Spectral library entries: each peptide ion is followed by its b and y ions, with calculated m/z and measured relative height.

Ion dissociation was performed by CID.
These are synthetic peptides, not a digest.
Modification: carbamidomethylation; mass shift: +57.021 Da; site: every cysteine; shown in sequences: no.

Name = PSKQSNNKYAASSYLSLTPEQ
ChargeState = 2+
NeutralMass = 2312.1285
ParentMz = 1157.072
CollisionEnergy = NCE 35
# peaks
373.17:27 y_3
441.25:2 b_4
474.22:19 y_4
528.28:2 b_5
587.30:1 y_5
642.32:2 b_6
674.34:6 y_6
682.33:1 b_13 2+
756.36:5 b_7
763.87:2 b_14 2+
787.42:5 y_7
820.41:7 b_15 2+
863.92:4 b_16 2+
884.46:12 b_8
920.47:21 b_17 2+
950.48:3 y_8
970.99:100 b_18 2+
1019.52:4 b_19 2+
1037.52:2 y_9
1047.52:11 b_9
1065.03:8 y_19 2+
1084.04:54 b_20 2+
1108.55:10 y_20 2+
1118.56:17 b_10
1124.55:6 y_10
1189.60:14 b_11
1195.58:2 y_11
1266.62:1 y_12
1276.63:10 b_12
1363.66:6 b_13
1429.68:1 y_13
1526.72:11 b_14
1557.78:3 y_14
1639.81:22 b_15
1671.82:3 y_15
1726.84:7 b_16
1839.92:19 b_17
1872.90:2 y_17
1940.97:32 b_18

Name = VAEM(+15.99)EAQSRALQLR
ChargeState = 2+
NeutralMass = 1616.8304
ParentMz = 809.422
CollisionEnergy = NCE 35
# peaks
288.20:7 y_2
300.16:2 b_3
416.26:11 y_3
486.29:3 y_8 2+
509.73:3 b_9 2+
521.81:96 y_9 2+
529.35:17 y_4
545.25:3 b_10 2+
576.23:6 b_5
586.33:14 y_10 2+
600.38:26 y_5
601.80:13 b_11 2+
647.27:3 b_6
659.85:100 y_11 2+
665.82:7 b_12 2+
722.37:5 b_13 2+
724.37:4 y_12 2+
756.48:21 y_6
759.89:18 y_13 2+
775.33:9 b_7
843.52:5 y_7
862.36:1 b_8
971.57:2 y_8
1018.46:12 b_9
1042.61:7 y_9
1089.50:5 b_10
1202.58:13 b_11
1330.64:9 b_12
1443.73:22 b_13

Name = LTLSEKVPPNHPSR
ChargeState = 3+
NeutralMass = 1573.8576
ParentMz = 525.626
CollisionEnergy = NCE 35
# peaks
175.12:3 y_1
215.14:8 b_2
248.63:2 y_4 2+
262.15:2 y_2
354.18:2 y_6 2+
359.20:11 y_3
386.23:2 b_7 2+
402.71:23 y_7 2+
415.26:3 b_4
434.76:2 b_8 2+
452.24:7 y_8 2+
483.29:5 b_9 2+
496.26:8 y_4
516.29:100 y_9 2+
540.31:2 b_10 2+
544.30:2 b_5
580.81:7 y_10 2+
608.84:6 b_11 2+
610.31:5 y_5
624.33:30 y_11 2+
657.36:37 b_12 2+
672.39:10 b_6
680.87:66 y_12 2+
700.88:5 b_13 2+
707.36:5 y_6
731.39:29 y_13 2+
771.46:8 b_7
804.41:12 y_7
903.48:4 y_8
1079.61:2 b_10

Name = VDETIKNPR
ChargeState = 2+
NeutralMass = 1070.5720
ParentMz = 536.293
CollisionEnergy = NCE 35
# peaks
175.12:3 y_1
215.10:23 b_2
257.66:5 y_4 2+
272.17:25 y_2
314.20:8 y_5 2+
344.15:10 b_3
364.72:18 y_6 2+
386.21:74 y_3
400.71:5 b_7 2+
429.25:100 y_7 2+
445.19:16 b_4
449.24:5 b_8 2+
486.76:85 y_8 2+
514.31:93 y_4
558.28:5 b_5
627.39:25 y_5
686.37:3 b_6
728.44:25 y_6
800.41:8 b_7
857.48:16 y_7
897.47:1 b_8
972.51:1 y_8

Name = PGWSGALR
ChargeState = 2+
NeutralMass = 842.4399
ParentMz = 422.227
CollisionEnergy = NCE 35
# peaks
155.08:21 b_2
175.12:8 y_1
288.20:5 y_2
341.16:33 b_3
345.19:11 y_6 2+
359.24:7 y_3
416.26:46 y_4
428.19:10 b_4
485.21:4 b_5
503.29:100 y_5
556.25:2 b_6
669.34:3 b_7
689.37:67 y_6
746.39:64 y_7

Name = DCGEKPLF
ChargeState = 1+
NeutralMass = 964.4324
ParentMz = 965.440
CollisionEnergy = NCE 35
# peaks
276.06:6 b_2
333.09:8 b_3
376.22:5 y_3
462.13:50 b_4
504.32:13 y_4
590.22:12 b_5
633.36:2 y_5
687.28:5 b_6
690.38:9 y_6
800.36:53 b_7
850.41:100 y_7

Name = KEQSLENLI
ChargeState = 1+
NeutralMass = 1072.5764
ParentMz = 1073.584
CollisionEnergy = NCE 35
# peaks
386.20:2 b_3
473.24:1 b_4
586.32:10 b_5
715.36:26 b_6
816.45:4 y_7
829.41:16 b_7
942.49:100 b_8
945.49:3 y_8

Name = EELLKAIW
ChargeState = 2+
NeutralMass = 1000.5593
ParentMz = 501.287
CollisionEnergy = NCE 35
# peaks
205.10:100 y_1
259.09:5 b_2
318.18:20 y_2
372.18:11 b_3
389.22:9 y_3
485.26:4 b_4
517.31:66 y_4
613.36:5 b_5
630.40:20 y_5
684.39:9 b_6
743.48:12 y_6
797.48:45 b_7